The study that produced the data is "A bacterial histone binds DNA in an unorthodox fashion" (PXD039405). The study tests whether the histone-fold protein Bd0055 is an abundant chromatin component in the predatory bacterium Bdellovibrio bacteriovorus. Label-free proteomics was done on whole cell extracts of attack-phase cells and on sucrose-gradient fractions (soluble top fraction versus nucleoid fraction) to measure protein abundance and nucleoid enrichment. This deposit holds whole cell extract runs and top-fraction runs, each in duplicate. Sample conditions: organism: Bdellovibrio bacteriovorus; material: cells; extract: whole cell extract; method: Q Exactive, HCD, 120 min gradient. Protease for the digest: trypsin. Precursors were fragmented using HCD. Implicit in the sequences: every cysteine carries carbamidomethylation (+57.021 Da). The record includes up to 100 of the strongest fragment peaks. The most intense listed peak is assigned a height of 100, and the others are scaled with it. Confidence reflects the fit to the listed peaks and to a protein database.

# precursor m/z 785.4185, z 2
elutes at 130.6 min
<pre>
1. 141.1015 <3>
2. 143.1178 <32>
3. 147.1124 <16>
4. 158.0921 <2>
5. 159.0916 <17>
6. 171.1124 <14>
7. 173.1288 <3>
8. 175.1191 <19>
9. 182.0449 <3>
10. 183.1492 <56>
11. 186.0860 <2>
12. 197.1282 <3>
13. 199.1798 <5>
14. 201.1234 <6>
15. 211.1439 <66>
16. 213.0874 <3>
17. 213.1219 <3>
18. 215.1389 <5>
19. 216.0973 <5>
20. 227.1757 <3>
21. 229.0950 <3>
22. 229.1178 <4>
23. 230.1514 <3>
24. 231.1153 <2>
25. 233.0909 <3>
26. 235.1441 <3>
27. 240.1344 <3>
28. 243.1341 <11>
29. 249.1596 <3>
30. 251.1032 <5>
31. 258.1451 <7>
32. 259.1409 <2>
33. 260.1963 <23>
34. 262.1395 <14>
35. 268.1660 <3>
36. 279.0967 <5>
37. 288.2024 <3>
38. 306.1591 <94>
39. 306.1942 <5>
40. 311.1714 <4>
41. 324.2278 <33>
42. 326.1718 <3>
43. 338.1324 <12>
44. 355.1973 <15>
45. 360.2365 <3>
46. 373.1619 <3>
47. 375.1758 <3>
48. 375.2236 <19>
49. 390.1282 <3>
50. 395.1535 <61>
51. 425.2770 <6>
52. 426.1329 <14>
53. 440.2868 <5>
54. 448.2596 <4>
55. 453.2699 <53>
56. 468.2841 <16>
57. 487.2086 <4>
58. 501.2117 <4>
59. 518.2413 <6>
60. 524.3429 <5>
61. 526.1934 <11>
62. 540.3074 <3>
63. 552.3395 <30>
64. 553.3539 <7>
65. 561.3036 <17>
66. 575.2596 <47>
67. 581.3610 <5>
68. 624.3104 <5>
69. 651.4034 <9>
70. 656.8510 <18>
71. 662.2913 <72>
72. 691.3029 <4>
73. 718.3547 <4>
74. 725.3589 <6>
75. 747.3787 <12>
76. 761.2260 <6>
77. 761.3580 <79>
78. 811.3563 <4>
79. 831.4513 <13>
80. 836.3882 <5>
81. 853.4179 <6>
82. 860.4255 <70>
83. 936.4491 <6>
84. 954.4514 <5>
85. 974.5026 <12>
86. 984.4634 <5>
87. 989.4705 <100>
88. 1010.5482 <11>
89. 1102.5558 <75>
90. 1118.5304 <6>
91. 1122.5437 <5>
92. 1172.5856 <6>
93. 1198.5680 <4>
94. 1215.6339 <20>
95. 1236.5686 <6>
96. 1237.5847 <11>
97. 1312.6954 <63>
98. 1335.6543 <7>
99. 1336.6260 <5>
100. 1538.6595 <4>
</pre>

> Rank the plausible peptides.
SGIPLLEVVSGPDMR
Est. probability: 0.99

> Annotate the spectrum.
143.1178  GI-CO internal
158.0921  y1-NH3
171.1124  GI internal
175.1191  y1
183.1492  IP-CO internal
199.1798  LL-CO internal
201.1234  EV-CO internal
211.1439  IP internal
213.0874  PD internal
215.1389  LE-CO internal
227.1757  LL internal
229.1178  EV internal
230.1514  a3
240.1344  b3-H2O
243.1341  LE internal
258.1451  b3
268.1660  GIP internal
306.1591  y2
324.2278  IPL internal
355.1973  b4
440.2868  a5
453.2699  PLLE internal
468.2841  b5
501.2117  y4-NH3
518.2413  y4
552.3395  PLLEV internal
575.2596  y5
581.3610  b6
651.4034  PLLEVV internal
656.8510  y12^2
662.2913  y6
761.3580  y7
860.4255  y8
989.4705  y9
1102.5558  y10
1215.6339  y11
1312.6954  y12

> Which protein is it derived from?
Aspartyl/glutamyl-tRNA(Asn/Gln) amidotransferase subunit B (gatB, P61341, Bdellovibrio bacteriovorus), residues 147 to 161.

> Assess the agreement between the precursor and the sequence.
The m/z should be 785.4189 in theory, so the error is -0.5 ppm.